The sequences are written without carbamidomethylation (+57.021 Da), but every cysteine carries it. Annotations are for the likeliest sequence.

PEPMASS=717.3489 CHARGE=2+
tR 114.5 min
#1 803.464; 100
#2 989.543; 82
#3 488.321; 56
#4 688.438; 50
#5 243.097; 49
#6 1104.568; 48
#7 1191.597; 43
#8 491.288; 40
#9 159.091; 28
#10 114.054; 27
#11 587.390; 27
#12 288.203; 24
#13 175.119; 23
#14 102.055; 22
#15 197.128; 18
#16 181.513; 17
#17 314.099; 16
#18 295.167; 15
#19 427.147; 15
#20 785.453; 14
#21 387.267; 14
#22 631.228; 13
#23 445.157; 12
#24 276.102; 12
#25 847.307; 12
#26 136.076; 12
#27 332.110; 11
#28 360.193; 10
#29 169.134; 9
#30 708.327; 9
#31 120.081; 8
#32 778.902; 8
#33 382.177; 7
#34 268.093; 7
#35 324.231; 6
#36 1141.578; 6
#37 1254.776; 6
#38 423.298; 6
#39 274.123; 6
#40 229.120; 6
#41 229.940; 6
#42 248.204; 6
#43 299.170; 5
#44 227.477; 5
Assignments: 102.06 = imm(E), 114.05 = b1, 159.09 = imm(W), 175.12 = y1, 243.10 = b2, 288.20 = y2, 314.10 = internal ESD-H2O, 332.11 = internal ESD, 387.27 = y3, 427.15 = b4-H2O, 445.16 = b4, 488.32 = y4, 587.39 = y5, 631.23 = b5, 688.44 = y6, 785.45 = y7-H2O, 803.46 = y7, 847.31 = b7, 989.54 = y8, 1104.57 = y9, 1191.60 = y10
Top hit: [+42.0106]-AESDWDTVTVLR
Probability correct: 99%
Alternatives: n/a
Chemical formula: C62H96N16O23
Theoretical neutral mass: 1432.6834 Da
Intensity explained: 75%
Bonds covered: 11 of 11
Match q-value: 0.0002
Protein match: Endothelial differentiation-related factor 1 (EDF1, O60869)
Position in protein: 2-13
Taxon: Homo sapiens
Order taken from the database: none

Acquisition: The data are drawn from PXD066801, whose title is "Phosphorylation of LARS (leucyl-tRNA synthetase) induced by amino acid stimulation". Species of origin: Homo sapiens. Experimental condition: strain: HEK293T; material: cells; genotype: overexpression of FLAG-tagged LARS; extract: anti-FLAG affinity purification, in-gel digest of LARS band. Protein digestion was performed with trypsin. MS used: Orbitrap Eclipse.